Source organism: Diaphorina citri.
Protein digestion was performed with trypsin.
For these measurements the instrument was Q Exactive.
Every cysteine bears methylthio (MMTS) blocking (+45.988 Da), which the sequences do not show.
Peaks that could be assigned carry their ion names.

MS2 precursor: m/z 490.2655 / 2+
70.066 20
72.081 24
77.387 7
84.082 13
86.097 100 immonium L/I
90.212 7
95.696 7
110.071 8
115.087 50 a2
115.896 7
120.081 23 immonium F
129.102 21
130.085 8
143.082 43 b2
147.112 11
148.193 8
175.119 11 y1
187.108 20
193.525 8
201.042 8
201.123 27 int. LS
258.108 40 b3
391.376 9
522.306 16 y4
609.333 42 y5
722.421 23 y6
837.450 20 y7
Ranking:
1. AADLSSFLR, probability 0.99
Elemental formula: C43H70N12O14
Theoretical neutral mass: 978.5134 Da
Bonds covered: 5 of 8
Source protein: Vitellogenin-2-like (LOC103513510, A0A3Q0J6A6)
Neutral mass: 978.516 Da
Order not fixed by the main ion series: S6-L8